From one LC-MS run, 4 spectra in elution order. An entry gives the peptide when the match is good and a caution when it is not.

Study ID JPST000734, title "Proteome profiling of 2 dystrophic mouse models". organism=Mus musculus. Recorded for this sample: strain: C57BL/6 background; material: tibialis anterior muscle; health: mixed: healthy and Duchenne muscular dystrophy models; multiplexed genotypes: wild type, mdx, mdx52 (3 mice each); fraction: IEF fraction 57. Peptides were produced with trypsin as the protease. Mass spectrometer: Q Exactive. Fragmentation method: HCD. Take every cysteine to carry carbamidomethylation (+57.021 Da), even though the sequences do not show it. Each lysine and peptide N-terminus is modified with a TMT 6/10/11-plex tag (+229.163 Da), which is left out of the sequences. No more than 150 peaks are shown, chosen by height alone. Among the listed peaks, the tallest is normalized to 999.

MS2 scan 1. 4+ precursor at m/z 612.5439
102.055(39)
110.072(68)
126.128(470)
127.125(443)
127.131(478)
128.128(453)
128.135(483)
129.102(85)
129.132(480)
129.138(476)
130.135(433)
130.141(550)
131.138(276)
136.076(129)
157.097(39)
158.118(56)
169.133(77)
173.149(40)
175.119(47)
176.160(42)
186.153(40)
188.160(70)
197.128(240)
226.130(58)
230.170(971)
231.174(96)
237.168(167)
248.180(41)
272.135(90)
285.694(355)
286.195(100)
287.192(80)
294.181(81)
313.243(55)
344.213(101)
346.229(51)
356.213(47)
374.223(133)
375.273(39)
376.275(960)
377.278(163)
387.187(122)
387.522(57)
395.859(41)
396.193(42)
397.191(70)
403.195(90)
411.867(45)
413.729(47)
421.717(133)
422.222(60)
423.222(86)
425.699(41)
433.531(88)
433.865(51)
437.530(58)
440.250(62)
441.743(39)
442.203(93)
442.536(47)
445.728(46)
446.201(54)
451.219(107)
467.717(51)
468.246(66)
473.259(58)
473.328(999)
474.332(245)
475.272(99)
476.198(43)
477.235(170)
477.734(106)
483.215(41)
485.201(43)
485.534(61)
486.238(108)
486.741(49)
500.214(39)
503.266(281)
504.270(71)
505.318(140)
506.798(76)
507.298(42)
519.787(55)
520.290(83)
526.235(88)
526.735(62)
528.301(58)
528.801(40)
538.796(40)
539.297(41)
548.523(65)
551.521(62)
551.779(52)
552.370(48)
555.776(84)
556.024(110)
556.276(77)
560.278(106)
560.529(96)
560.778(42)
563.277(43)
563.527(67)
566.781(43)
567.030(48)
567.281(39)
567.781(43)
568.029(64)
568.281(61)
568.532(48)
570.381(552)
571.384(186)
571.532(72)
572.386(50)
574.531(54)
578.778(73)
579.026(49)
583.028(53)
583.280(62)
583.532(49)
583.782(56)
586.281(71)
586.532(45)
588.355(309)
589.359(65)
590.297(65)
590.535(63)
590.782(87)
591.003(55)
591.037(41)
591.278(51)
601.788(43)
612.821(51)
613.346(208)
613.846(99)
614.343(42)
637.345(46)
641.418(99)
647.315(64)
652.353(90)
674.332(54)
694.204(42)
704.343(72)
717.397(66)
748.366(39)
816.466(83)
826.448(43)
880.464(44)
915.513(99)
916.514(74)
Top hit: GSESTGPVTCRDEYAPPK with a calcium ion in place of two protons (+37.947 Da) (unlocalised) - 90%
Source protein: Titin (Ttn, A2ASS6)
Precursor neutral mass: 2446.146 Da
Interpreted peaks: 102.055 -> immonium E, 126.128 -> reporter, 127.125 -> reporter, 127.131 -> reporter, 128.128 -> reporter, 128.135 -> reporter, 129.132 -> reporter, 129.138 -> reporter, 130.135 -> reporter, 130.141 -> reporter, 131.138 -> reporter, 136.076 -> immonium Y, 230.170 -> cleaved tag, 231.174 -> cleaved tag 13C, 237.168 -> y2++, 285.694 -> y3++, 286.195 -> y3++ 13C, 287.192 -> b1, 346.229 -> a2, 356.213 -> b2-H2O, 374.223 -> b2, 376.275 -> y1, 377.278 -> y1 13C, 473.328 -> y2, 474.332 -> y2 13C, 475.272 -> a3, 477.235 -> y6-H2O++, 477.734 -> y6-H2O++ 13C, 486.238 -> y6++, 486.741 -> y6++ 13C, 503.266 -> b3, 504.270 -> b3 13C, 552.370 -> y3-H2O, 570.381 -> y3, 571.384 -> y3 13C, 572.386 -> y3 13C2, 586.281 -> y13+++, 590.297 -> b4, 641.418 -> y4, 748.366 -> b6

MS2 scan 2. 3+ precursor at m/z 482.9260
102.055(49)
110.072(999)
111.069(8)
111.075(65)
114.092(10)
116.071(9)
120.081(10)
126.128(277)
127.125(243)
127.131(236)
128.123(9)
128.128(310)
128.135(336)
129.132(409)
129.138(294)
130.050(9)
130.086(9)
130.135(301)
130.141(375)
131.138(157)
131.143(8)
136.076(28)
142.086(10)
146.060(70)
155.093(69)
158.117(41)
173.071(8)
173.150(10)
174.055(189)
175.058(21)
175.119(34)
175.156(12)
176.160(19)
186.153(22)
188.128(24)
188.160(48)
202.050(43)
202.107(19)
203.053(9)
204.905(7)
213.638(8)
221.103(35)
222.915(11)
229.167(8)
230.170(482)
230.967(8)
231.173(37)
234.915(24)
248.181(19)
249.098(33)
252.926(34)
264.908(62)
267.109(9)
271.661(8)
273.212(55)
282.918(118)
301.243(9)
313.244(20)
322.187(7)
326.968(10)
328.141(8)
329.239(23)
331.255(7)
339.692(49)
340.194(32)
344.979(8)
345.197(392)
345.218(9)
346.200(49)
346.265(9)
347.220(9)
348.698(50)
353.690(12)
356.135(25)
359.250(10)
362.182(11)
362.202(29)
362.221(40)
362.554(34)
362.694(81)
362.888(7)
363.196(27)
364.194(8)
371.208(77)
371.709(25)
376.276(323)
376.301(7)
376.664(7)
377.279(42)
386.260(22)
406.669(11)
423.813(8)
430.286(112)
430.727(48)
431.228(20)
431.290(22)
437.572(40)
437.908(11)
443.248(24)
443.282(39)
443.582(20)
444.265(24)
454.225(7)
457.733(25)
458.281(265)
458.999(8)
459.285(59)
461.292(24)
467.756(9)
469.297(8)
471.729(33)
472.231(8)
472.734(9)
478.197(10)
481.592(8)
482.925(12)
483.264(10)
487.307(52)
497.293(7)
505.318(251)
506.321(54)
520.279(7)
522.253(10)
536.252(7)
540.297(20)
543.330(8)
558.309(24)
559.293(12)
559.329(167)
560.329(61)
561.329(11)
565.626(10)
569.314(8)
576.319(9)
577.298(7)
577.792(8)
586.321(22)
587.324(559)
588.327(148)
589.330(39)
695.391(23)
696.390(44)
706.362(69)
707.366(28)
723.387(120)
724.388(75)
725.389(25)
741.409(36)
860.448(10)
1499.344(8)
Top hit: DLEHW[Dioxidation]EK - 90%
Modifications: dioxidation on W5
Calculated mass: 1445.7556 Da
Intensity explained: 77%
Cleavages seen: 6 of 6
Source protein: RNA polymerase II-associated protein 3 (Rpap3, Q9D706)
Precursor neutral mass: 1445.756 Da
Interpreted peaks: 102.055 -> immonium E, 110.072 -> immonium H, 111.075 -> immonium H 13C, 126.128 -> reporter, 127.125 -> reporter, 127.131 -> reporter, 128.123 -> reporter, 128.128 -> reporter, 128.135 -> reporter, 129.132 -> reporter, 129.138 -> reporter, 130.135 -> reporter, 130.141 -> reporter, 131.138 -> reporter, 131.143 -> reporter, 230.170 -> cleaved tag, 231.173 -> cleaved tag 13C, 249.098 -> EH-H2O internal, 267.109 -> EH internal, 328.141 -> HW[Dioxidation]-CO internal, 345.197 -> b1, 346.200 -> b1 13C, 353.690 -> b4-H2O++, 356.135 -> HW[Dioxidation] internal, 359.250 -> y1-NH3, 362.694 -> b4++, 363.196 -> b4++ 13C, 376.276 -> y1, 377.279 -> y1 13C, 430.286 -> a2, 430.727 -> y4++, 431.228 -> y4++ 13C, 431.290 -> a2 13C, 458.281 -> b2, 459.285 -> b2 13C, 471.729 -> b5++, 472.231 -> b5++ 13C, 472.734 -> b5++ 13C2, 482.925 -> precursor+++, 483.264 -> precursor+++ 13C, 487.307 -> y2-H2O, 505.318 -> y2, 506.321 -> y2 13C, 536.252 -> b6++, 559.329 -> a3, 560.329 -> a3 13C, 561.329 -> a3 13C2, 569.314 -> b3-H2O, 587.324 -> b3, 588.327 -> b3 13C, 589.330 -> b3 13C2, 723.387 -> y3, 724.388 -> y3 13C, 725.389 -> y3 13C2, 860.448 -> y4

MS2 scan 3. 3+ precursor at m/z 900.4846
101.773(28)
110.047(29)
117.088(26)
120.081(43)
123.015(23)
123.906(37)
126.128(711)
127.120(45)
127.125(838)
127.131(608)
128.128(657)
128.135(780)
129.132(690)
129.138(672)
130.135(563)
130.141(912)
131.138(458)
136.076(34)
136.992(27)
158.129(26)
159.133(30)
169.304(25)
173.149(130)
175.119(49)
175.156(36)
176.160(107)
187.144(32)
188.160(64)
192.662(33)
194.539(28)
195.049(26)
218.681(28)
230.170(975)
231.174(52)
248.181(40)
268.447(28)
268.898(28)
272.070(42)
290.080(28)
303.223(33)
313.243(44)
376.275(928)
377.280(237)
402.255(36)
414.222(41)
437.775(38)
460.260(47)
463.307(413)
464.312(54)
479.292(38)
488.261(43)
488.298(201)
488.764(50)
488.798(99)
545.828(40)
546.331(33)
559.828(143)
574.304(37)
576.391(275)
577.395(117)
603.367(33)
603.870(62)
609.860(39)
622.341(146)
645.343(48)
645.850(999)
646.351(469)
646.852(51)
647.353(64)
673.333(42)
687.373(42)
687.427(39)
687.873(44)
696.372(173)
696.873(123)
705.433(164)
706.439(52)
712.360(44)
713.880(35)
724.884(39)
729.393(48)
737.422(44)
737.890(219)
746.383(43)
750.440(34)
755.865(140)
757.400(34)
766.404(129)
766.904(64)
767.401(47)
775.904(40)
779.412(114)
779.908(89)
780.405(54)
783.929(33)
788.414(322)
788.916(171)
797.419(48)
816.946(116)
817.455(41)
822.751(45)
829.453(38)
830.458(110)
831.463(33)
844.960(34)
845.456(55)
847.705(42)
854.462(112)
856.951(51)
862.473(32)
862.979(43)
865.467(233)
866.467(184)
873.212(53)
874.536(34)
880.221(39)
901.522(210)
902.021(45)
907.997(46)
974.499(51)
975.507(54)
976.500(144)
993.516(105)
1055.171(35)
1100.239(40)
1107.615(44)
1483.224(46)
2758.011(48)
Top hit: SKEATE[Methyl]GDTTTLQCELSK - 90%
Modifications: methylation on E6
Calculated mass: 2698.4304 Da
Intensity explained: 79%
Cleavages seen: 13 of 17
Source protein: Obscurin (Obscn, A2AAJ9)
Precursor neutral mass: 2698.432 Da
Interpreted peaks: 126.128 -> reporter, 127.120 -> reporter, 127.125 -> reporter, 127.131 -> reporter, 128.128 -> reporter, 128.135 -> reporter, 129.132 -> reporter, 129.138 -> reporter, 130.135 -> reporter, 130.141 -> reporter, 131.138 -> reporter, 230.170 -> cleaved tag, 231.174 -> cleaved tag 13C, 272.070 -> CE-H2O internal, 290.080 -> CE internal, 376.275 -> y1, 377.280 -> y1 13C, 402.255 -> b3++, 437.775 -> b4++, 463.307 -> y2, 464.312 -> y2 13C, 479.292 -> b5-H2O++, 488.261 -> y6-H2O++, 488.298 -> b5++, 488.764 -> y6-H2O++ 13C, 488.798 -> b5++ 13C, 559.828 -> b6++, 576.391 -> y3, 577.395 -> y3 13C, 645.850 -> b8++, 646.351 -> b8++ 13C, 646.852 -> b8++ 13C2, 647.353 -> b8++ 13C3, 687.373 -> b9-H2O++, 687.427 -> y4-H2O, 687.873 -> b9-H2O++ 13C, 696.372 -> b9++, 696.873 -> b9++ 13C, 705.433 -> y4, 706.439 -> y4 13C, 737.890 -> b10-H2O++, 788.414 -> b11-H2O++, 788.916 -> b11-H2O++ 13C, 797.419 -> b11++, 844.960 -> b12-H2O++, 845.456 -> b12-NH3++, 865.467 -> y5, 866.467 -> y5 13C, 874.536 -> b4, 975.507 -> y6-H2O, 976.500 -> y6-NH3, 993.516 -> y6

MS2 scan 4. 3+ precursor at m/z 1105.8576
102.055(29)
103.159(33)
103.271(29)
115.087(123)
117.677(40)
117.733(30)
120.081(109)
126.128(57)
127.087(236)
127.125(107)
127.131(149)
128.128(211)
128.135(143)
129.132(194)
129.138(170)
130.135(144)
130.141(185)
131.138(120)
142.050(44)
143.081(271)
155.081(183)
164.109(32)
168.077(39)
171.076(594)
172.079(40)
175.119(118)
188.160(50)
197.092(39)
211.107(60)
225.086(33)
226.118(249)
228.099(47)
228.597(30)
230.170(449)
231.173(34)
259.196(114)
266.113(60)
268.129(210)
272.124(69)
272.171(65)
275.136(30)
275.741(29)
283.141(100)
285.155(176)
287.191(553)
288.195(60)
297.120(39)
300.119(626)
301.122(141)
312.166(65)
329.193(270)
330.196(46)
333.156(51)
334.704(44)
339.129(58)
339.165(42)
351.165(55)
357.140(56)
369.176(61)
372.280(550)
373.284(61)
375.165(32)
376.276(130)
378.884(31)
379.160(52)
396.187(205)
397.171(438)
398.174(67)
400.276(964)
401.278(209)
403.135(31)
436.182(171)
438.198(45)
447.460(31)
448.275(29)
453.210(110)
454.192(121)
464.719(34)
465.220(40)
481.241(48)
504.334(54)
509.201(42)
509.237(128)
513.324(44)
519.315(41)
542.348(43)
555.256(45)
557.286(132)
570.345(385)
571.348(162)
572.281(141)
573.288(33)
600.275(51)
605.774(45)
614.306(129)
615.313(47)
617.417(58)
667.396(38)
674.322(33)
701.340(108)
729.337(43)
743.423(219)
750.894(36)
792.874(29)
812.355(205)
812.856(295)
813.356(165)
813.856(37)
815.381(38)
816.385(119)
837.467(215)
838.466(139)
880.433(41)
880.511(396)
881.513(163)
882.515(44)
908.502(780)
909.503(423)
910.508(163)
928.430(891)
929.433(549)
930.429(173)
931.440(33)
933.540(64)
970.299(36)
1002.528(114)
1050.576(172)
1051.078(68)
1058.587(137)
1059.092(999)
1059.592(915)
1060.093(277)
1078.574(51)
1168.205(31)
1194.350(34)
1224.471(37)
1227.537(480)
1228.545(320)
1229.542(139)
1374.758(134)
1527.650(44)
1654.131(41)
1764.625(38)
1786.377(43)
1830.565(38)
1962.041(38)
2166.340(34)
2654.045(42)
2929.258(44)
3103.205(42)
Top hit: GLP[Oxidation]GPP[Oxidation]GAP[Oxidation]GPQGFQGPP[Oxidation]GEP[Oxidation]GEP[Oxidation]GGSGPMGPR - 70%
Precursor neutral mass: 3314.551 Da
Interpreted peaks: 102.055 -> immonium E, 120.081 -> immonium F, 126.128 -> reporter, 127.087 -> GP-CO internal, 127.125 -> reporter, 127.131 -> reporter, 128.128 -> reporter, 128.135 -> reporter, 129.132 -> reporter, 129.138 -> reporter, 130.135 -> reporter, 130.141 -> reporter, 131.138 -> reporter, 143.081 -> P[Oxidation]G-CO internal, 155.081 -> GP internal, 171.076 -> P[Oxidation]G internal, 172.079 -> P[Oxidation]G internal 13C, 175.119 -> y1, 211.107 -> PP[Oxidation] internal, 226.118 -> PQ internal, 228.099 -> P[Oxidation]GG internal, 230.170 -> cleaved tag, 231.173 -> cleaved tag 13C, 259.196 -> a1, 268.129 -> P[Oxidation]GP internal, 272.171 -> y2, 283.141 -> GPQ internal, 287.191 -> b1, 288.195 -> b1 13C, 300.119 -> P[Oxidation]GE internal, 301.122 -> P[Oxidation]GE internal 13C, 312.166 -> y3-NH3, 329.193 -> y3, 330.196 -> y3 13C, 333.156 -> QGF internal, 339.165 -> PP[Oxidation]GA internal, 357.140 -> GEP[Oxidation]G internal, 372.280 -> a2, 373.284 -> a2 13C, 396.187 -> P[Oxidation]GPQ internal, 397.171 -> PP[Oxidation]GE internal, 398.174 -> PP[Oxidation]GE internal 13C, 400.276 -> b2, 401.278 -> b2 13C, 438.198 -> P[Oxidation]GPP[Oxidation]G internal, 453.210 -> P[Oxidation]GPQG internal, 464.719 -> y10++, 465.220 -> y10++ 13C, 509.237 -> P[Oxidation]GPP[Oxidation]GA internal, 513.324 -> b3, 542.348 -> a4, 557.286 -> y5, 570.345 -> b4, 571.348 -> b4 13C, 600.275 -> P[Oxidation]GPQGF internal, 614.306 -> y6, 615.313 -> y6 13C, 667.396 -> b5, 701.340 -> y7, 812.355 -> y17++, 812.856 -> y17++ 13C, 813.356 -> y17++ 13C2, 813.856 -> y17++ 13C3, 815.381 -> y9, 837.467 -> b7, 838.466 -> b7 13C, 880.511 -> a8, 881.513 -> a8 13C, 882.515 -> a8 13C2, 908.502 -> b8, 909.503 -> b8 13C, 910.508 -> b8 13C2, 928.430 -> y10, 929.433 -> y10 13C, 930.429 -> y10 13C2, 931.440 -> y10 13C3, 1050.576 -> a10, 1078.574 -> b10, 1227.537 -> y13, 1228.545 -> y13 13C, 1229.542 -> y13 13C2